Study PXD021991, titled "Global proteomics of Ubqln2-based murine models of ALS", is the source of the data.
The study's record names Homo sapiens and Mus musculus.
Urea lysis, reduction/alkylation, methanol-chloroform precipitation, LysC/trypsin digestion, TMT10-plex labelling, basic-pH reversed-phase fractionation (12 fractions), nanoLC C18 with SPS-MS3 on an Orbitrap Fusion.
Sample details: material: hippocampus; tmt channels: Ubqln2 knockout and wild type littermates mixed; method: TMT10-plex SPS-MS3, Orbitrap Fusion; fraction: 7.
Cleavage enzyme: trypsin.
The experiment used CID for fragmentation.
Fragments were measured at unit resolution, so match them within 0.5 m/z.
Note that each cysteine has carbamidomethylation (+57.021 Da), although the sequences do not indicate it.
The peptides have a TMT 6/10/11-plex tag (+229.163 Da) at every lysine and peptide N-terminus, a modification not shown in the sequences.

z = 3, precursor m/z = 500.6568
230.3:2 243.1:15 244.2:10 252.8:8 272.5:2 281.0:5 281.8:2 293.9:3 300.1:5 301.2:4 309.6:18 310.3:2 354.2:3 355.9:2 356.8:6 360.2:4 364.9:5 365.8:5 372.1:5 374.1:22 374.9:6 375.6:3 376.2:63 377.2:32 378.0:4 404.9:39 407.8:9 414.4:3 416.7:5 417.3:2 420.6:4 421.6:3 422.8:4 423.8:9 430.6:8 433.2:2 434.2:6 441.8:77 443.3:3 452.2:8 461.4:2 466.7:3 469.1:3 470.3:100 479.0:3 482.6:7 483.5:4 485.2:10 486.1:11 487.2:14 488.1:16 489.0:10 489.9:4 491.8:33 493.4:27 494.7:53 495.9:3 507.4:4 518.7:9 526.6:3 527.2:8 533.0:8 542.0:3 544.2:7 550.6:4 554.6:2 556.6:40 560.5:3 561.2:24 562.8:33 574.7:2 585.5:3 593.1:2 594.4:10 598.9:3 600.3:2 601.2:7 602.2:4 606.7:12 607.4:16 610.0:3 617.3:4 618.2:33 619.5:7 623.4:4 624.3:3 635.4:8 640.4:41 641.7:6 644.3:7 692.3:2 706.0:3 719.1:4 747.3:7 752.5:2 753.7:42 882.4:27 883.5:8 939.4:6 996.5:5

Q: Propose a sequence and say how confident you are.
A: ALLILEGGQK - 99%

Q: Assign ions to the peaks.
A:
ion	m/z
y1	376.2
y2^2+	252.8
y3	561.2
y4	618.2
y4^2+	309.6
y5	747.3
y5^2+	374.1
b3	527.2
b4	640.4
b5	753.7
b6	882.4
b6^2+	441.8
b7	939.4
b7^2+	470.3
b8	996.5
b9^2+	562.8
y2-H2O	486.1
y7^2+ or y2-NH3	487.2
parent-H2O^3+	494.7
b6 iso1	883.5

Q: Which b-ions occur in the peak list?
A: b3, b4, b5, b6, b7, b8 and b9.

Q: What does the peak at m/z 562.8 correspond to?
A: What appears at m/z 562.8 is b9^2+, namely the first 9 residues (ALLILEGGQ), charge 2+.